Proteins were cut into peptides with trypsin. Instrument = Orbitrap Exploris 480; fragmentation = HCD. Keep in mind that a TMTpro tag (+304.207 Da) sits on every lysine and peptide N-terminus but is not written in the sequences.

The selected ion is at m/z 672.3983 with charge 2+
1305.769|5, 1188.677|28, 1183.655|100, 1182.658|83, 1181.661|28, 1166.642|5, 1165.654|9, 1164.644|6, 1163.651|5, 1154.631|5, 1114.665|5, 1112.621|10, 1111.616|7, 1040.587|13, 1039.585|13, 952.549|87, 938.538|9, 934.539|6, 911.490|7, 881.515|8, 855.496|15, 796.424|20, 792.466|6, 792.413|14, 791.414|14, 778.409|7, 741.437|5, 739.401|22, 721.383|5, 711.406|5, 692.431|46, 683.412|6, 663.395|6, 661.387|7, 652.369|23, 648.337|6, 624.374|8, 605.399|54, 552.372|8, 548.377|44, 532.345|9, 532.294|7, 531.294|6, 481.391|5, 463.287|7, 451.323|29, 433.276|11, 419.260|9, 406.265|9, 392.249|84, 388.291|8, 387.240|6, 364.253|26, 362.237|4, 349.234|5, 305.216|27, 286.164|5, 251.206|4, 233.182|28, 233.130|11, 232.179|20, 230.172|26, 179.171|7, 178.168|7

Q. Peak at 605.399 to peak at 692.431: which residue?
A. gap=87.032; residue=serine (S); residue mass=87.032

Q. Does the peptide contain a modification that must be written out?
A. Modifications to report: none.

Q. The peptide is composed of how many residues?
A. It has 7 residues.

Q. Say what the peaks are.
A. 451.323 [y1 +K], 548.377 [y2 +P], 605.399 [y3 +G], 692.431 [y4 +S], 855.496 [y5 +Y], 952.549 [y6 +P], 392.249 [b1 +S], 652.369 [b3 +PY], 739.401 [b4 +S], 796.424 [b5 +G], 934.539 [y6-H2O], 721.383 [b4-H2O], 778.409 [b5-H2O], 364.253 [a1], 624.374 [a3], 711.406 [a4], 663.395 [precursor-H2O 2+], 305.216 [intact tag]

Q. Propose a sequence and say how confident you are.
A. {"SPYSGPK": 0.99}